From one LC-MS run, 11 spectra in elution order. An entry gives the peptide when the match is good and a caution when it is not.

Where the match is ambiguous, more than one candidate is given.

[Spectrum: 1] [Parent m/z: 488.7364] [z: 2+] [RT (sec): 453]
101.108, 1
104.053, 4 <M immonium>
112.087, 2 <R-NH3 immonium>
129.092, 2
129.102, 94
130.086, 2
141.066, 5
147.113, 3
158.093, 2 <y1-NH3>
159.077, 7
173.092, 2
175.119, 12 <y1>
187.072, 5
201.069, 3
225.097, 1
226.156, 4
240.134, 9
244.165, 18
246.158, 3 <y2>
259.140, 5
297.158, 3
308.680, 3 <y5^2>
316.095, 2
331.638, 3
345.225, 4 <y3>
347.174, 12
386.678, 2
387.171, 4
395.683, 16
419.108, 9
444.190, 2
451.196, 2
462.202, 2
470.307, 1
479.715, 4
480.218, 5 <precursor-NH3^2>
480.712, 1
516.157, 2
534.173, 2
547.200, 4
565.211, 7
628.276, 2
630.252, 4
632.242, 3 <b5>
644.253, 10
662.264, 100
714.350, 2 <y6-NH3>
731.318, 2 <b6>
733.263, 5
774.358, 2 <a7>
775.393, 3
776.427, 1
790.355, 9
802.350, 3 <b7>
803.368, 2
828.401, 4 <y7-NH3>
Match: MNDRDVAR
Posterior probability: 0.50
Alternative assignments: something unlisted, 0.50
Apparently also in the isolation window: GEKPCDCPK (2+), giving y1 = 147.113 | b2 = 187.072 | y2 = 244.165 | y3 = 347.174 | y4 = 462.202 | y5 = 565.211 | b6 = 630.252 | y6 = 662.264 | b7 = 733.263 | y7 = 790.355

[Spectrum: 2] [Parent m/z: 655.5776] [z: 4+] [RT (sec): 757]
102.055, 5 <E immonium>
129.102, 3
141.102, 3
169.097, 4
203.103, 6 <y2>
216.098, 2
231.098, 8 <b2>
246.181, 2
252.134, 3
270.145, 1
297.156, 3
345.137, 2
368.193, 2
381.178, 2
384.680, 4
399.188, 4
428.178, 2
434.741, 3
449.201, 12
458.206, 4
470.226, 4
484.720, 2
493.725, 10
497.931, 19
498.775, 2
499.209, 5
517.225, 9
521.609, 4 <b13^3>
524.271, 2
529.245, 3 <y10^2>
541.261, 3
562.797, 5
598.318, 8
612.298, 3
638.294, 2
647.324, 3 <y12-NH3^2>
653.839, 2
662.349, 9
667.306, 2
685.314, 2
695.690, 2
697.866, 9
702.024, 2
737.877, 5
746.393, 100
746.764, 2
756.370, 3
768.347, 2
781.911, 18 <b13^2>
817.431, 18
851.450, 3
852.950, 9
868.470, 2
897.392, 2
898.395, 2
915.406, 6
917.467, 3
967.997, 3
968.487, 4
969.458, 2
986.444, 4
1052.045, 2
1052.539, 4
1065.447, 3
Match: TEAWRSGVRHERPSHARQSSTPS
Posterior probability: 0.25
Alternative assignments: something unlisted, 0.75

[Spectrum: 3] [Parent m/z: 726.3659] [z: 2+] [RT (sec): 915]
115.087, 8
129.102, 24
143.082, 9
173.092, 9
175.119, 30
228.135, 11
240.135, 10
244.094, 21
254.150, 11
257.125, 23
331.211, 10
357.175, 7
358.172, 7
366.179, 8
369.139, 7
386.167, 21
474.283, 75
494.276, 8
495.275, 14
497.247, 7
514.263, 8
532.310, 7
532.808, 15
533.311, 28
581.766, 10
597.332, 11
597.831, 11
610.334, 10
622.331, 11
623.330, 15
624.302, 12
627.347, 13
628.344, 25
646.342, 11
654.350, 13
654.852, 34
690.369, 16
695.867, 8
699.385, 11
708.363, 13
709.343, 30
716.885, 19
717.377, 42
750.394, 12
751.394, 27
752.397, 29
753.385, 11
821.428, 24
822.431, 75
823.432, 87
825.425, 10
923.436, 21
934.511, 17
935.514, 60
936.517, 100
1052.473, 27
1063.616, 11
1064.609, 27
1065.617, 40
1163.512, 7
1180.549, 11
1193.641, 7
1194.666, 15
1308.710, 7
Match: unknown

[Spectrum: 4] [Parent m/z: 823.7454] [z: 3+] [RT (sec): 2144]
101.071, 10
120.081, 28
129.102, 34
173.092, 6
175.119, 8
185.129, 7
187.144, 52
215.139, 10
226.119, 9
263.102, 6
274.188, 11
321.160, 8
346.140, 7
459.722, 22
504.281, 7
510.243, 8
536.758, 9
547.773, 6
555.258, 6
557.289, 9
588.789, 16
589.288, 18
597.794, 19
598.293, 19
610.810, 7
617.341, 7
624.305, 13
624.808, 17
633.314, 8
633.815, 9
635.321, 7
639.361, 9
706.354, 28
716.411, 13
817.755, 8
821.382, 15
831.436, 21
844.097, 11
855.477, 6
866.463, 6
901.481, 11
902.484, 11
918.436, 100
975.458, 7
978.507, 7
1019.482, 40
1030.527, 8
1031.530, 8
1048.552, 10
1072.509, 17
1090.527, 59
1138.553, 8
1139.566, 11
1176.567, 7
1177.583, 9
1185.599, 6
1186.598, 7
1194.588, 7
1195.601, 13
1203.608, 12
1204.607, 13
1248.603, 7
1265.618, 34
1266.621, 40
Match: unknown
Several fragments fit a peptide of similar m/z: KVQGGFVDFDTAIATPDAMTEVR (3+), giving y1 = 175.119 | y2 = 274.188 | y4 = 504.281 | b6 = 617.341 | y5 = 635.321 | y6 = 706.354 | b7 = 716.411 | y7 = 821.382 | b8 = 831.436 | y8 = 918.436 | b9 = 978.507 | y9 = 1019.482 | y10 = 1090.527 | y11 = 1203.608 | b12 = 1265.618

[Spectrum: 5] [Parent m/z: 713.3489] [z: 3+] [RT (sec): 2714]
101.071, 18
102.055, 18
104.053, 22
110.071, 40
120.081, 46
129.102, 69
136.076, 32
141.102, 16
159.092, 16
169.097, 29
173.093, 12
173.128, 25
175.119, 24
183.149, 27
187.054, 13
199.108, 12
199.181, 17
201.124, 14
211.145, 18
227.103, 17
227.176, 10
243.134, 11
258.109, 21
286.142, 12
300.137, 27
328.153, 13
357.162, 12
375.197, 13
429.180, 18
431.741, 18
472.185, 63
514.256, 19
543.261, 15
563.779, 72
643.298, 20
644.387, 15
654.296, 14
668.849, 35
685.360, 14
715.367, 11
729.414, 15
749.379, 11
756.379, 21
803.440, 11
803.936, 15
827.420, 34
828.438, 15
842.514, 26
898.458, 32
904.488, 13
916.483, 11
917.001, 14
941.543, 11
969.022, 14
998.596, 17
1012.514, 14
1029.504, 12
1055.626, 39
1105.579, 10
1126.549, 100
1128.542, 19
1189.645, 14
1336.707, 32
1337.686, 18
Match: no confident match

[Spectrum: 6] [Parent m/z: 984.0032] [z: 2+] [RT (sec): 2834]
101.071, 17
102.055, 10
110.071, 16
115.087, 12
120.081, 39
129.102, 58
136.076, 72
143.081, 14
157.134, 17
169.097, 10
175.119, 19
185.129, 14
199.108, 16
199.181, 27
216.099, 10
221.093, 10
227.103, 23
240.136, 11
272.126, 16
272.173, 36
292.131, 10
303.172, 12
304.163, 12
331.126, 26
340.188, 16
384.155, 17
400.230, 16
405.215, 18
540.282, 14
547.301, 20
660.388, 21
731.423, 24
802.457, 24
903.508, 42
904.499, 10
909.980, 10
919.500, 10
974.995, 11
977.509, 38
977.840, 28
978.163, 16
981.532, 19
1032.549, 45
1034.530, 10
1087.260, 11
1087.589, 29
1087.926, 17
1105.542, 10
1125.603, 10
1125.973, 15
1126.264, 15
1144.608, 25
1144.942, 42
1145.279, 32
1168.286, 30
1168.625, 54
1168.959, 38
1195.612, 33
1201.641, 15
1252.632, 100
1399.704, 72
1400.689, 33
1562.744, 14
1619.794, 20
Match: none found

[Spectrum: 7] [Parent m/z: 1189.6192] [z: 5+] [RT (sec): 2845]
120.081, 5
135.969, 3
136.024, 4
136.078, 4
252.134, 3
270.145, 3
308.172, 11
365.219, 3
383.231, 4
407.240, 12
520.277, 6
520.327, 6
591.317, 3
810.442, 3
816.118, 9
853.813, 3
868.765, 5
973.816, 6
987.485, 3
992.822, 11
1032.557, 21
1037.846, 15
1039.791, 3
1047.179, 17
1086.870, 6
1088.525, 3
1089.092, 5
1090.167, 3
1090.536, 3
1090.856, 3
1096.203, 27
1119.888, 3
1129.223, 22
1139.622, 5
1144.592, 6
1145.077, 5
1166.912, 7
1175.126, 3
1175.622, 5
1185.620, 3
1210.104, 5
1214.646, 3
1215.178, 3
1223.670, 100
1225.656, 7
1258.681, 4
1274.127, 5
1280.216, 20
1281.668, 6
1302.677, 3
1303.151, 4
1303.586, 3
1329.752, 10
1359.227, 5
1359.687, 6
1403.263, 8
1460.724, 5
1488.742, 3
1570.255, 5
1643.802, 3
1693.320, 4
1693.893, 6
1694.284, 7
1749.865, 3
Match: no reliable match

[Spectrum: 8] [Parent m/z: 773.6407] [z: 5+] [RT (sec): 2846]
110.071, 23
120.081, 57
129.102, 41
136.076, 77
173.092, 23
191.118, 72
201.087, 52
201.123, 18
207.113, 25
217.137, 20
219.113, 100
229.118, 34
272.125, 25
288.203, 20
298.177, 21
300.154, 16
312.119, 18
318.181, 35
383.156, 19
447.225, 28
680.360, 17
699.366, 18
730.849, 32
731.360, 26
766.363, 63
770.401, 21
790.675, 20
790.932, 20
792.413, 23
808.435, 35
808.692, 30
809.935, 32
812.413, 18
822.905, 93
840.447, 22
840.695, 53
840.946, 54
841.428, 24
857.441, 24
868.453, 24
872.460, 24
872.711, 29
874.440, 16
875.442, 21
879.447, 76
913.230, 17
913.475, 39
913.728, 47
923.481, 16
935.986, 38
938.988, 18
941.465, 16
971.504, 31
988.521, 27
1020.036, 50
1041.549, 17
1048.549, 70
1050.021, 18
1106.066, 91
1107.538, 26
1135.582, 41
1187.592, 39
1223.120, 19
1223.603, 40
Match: no confident match

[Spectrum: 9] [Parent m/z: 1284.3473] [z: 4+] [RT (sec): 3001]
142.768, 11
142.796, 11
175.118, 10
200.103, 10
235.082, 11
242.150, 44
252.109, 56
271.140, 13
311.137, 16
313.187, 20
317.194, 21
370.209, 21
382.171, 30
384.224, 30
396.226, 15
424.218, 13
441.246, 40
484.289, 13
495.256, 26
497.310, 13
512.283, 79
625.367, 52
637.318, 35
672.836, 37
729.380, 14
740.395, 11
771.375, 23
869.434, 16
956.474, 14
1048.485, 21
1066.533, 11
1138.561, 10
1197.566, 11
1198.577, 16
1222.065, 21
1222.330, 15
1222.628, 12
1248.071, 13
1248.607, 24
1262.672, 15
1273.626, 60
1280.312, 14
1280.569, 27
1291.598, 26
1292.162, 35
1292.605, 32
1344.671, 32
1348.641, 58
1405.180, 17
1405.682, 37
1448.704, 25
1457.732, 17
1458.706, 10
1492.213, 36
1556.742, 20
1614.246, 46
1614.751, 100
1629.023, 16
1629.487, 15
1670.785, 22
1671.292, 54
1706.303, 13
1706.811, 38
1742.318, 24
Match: none found
Several fragments fit a peptide of similar m/z: GALQAAIDESSINSTFDELSDMVIAPKGGYPNQDAAR (3+), giving y1 = 175.118 | b3 = 242.150 | y3 = 317.194 | b4 = 370.209 | b5 = 441.246 | b6 = 512.283 | b7 = 625.367 | b8 = 740.395 | y7 = 771.375 | b9 = 869.434 | b10 = 956.474 | y10 = 1048.485 | y12 = 1273.626 | y13 = 1344.671 | b15 = 1458.706

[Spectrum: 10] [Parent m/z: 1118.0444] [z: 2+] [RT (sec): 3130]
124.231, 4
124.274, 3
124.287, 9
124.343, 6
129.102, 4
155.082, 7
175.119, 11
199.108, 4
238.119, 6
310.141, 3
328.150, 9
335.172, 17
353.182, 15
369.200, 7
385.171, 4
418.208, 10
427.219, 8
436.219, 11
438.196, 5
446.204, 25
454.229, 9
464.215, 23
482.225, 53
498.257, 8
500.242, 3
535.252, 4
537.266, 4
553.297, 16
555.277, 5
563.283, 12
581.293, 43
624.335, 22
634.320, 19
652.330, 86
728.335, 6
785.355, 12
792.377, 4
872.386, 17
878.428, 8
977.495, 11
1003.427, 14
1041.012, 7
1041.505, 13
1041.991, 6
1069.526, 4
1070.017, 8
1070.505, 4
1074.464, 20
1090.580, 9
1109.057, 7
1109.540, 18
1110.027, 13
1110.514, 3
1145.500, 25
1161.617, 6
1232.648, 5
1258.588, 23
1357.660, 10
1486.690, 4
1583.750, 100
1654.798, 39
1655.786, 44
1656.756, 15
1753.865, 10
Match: no confident match

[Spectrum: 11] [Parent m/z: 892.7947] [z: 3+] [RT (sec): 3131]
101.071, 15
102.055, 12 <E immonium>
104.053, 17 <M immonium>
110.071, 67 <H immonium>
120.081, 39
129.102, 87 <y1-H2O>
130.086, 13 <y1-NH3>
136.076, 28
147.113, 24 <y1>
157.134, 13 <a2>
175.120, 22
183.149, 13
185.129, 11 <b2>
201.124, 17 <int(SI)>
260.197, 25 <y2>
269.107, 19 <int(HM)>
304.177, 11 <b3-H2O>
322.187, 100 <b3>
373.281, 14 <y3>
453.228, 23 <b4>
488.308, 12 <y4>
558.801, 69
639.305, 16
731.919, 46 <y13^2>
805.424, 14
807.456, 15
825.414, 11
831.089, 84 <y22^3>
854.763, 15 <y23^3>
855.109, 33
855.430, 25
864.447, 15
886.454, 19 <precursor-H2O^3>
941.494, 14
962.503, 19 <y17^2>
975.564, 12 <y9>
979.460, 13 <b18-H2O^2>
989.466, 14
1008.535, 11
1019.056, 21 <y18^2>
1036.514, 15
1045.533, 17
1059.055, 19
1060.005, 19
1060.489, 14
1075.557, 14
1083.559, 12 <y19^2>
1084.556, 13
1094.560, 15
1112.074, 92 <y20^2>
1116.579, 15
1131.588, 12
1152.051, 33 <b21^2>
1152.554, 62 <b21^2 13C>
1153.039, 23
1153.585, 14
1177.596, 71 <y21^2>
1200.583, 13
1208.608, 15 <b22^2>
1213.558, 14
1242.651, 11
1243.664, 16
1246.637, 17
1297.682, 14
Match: IAHMGELTMNDMRSITSSIVDILK via the M+1 peak
Posterior probability: 0.90
Share of listed intensity explained: 61%

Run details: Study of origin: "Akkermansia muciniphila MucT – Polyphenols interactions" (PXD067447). Origin (species): Akkermansia muciniphila ATCC BAA-835. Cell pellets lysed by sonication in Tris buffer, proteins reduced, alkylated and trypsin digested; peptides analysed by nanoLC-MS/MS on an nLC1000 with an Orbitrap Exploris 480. Recorded for this sample: strain: MucT (ATCC BAA-835); material: cells; medium: basal medium; treatment: vehicle control; time: 12 h. Proteolysis: trypsin. Acquisition details: instrument Orbitrap Exploris 480, fragmentation HCD.